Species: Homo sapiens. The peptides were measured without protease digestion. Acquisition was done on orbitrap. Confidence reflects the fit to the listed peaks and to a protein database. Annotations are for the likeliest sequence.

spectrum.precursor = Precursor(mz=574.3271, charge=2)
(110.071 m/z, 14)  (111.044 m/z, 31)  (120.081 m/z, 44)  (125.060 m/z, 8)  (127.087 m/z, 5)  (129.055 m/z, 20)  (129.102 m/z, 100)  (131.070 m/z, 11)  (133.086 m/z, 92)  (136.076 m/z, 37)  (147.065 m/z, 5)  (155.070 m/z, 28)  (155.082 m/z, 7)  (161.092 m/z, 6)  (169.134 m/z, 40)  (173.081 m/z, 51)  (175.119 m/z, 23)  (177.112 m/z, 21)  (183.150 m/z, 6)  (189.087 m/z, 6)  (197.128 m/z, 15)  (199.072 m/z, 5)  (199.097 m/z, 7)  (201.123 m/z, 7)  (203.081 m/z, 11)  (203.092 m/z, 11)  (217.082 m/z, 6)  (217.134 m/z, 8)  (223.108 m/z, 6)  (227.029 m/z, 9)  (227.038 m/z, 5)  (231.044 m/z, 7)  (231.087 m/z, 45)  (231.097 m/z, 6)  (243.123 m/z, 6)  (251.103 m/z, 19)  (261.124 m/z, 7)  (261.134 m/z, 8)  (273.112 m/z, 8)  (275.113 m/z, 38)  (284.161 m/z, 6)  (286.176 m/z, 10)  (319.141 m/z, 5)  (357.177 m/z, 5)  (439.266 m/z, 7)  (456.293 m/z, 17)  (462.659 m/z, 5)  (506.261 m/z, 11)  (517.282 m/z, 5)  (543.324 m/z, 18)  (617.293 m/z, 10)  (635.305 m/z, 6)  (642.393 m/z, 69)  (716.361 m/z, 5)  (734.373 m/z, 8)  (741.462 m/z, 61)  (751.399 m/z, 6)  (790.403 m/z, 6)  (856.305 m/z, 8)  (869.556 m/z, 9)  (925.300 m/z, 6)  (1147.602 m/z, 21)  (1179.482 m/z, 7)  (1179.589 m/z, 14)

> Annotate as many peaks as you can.
175.12 is y1 +R | 456.29 is y4 +PAL | 543.32 is y5 +S | 642.39 is y6 +V | 741.46 is y7 +V | 869.56 is y8 +K | 506.26 is b4 | 439.27 is y4-NH3 | 251.10 is a2 | 284.16 is VSP internal | 286.18 is VVS internal | 136.08 is Imm-Y

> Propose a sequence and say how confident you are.
DYKVVSPALR, very high

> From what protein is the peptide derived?
Importin subunit alpha-5 (KPNA1, P52294), residues 309 to 318; number of other genes with the same peptide: 1.